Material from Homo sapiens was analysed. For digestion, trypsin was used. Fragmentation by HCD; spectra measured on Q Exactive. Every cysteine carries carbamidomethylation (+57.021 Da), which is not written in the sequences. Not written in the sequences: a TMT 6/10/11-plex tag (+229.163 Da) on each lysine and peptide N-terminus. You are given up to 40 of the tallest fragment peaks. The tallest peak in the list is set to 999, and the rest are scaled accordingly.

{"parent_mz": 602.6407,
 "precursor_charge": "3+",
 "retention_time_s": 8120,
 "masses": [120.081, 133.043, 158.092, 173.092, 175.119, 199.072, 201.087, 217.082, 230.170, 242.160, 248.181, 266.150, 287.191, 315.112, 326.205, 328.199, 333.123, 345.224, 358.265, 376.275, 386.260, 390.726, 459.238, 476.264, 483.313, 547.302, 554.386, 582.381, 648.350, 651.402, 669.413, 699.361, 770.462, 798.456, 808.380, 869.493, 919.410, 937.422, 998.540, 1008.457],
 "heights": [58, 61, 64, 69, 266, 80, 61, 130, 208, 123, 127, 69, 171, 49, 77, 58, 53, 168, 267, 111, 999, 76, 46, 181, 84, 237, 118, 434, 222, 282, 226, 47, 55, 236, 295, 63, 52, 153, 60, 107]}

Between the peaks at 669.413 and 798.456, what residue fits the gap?
The distance between the peaks is 129.043, which fits the residue mass of glutamate (E), 129.043.

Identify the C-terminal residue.
Arginine, R.

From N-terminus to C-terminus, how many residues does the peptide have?
The peptide is 15 residues long.

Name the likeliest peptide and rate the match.
GVPVSEAECTAMGLR, almost certain, 99%

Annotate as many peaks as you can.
[(133.043, "immonium C(cam)"), (158.092, "y1-NH3"), (173.092, "int(TA)"), (175.119, "y1"), (199.072, "int(SE-H2O)"), (201.087, "int(EA)"), (217.082, "int(SE)"), (230.170, "cleaved tag"), (287.191, "b1"), (315.112, "int(CTA-H2O)"), (328.199, "y3-NH3"), (333.123, "int(CTA)"), (345.224, "y3"), (358.265, "a2"), (386.260, "b2"), (459.238, "y4-NH3"), (476.264, "y4"), (483.313, "b3"), (547.302, "y5"), (554.386, "a4"), (582.381, "b4"), (648.350, "y6"), (651.402, "b5-H2O"), (669.413, "b5"), (770.462, "a6"), (798.456, "b6"), (808.380, "y7"), (869.493, "b7"), (919.410, "y8-H2O"), (937.422, "y8"), (998.540, "b8"), (1008.457, "y9")]

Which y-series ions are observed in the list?
y1, y3, y4, y5, y6, y7, y8 and y9.

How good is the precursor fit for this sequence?
Taking 602.6411 as the calculated m/z, the error equals -0.6 ppm.

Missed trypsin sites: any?
No missed sites.